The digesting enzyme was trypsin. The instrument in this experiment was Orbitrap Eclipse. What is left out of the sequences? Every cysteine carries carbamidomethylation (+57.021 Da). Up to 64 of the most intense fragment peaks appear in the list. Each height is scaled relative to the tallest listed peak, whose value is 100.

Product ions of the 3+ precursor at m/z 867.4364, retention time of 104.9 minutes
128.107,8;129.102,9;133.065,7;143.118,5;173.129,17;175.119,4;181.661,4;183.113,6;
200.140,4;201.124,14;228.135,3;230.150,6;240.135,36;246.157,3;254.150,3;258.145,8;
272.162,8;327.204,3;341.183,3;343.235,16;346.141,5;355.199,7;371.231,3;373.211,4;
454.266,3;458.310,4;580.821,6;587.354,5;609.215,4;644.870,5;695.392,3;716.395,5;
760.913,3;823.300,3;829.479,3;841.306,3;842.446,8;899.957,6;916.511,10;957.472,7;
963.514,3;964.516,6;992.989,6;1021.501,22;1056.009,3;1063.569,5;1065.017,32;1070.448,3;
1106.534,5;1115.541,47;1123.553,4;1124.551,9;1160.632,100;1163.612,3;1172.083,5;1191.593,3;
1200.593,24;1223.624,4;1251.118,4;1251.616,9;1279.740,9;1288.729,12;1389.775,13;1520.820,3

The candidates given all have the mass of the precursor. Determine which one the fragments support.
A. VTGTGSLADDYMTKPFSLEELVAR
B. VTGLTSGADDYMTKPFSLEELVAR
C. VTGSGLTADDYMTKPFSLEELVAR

Answer: B
b and y ions matched to peaks: 25 for A, 28 for B and 25 for C.

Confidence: confident
Peak identities:
- 175.12: y1
- 246.16: y2
- 458.31: y4
- 587.35: y5
- 716.40: y6
- 829.48: y7
- 916.51: y8
- 1160.63: y10
- 580.82: y10(2+)
- 1288.73: y11
- 644.87: y11(2+)
- 1389.78: y12
- 695.39: y12(2+)
- 1520.82: y13
- 760.91: y13(2+)
- 842.45: y14(2+)
- 899.96: y15(2+)
- 957.47: y16(2+)
- 992.99: y17(2+)
- 1021.50: y18(2+)
- 1065.02: y19(2+)
- 1115.54: y20(2+)
- 1172.08: y21(2+)
- 1200.59: y22(2+)
- 1251.12: y23(2+)
- 201.12: b2
- 258.15: b3
- 371.23: b4
- 1056.01: y19-H2O(2+)
- 1106.53: y20-H2O(2+)
- 1191.59: y22-H2O(2+)
- 183.11: b2-H2O
- 240.14: b3-H2O
- 454.27: b5-H2O
- 173.13: a2
- 230.15: a3
- 343.24: a4
- 254.15: TGL-H2O internal
- 272.16: TGL internal
- 327.20: TKP internal
- 373.21: TGLT internal
- 1251.62: y23(2+) isotope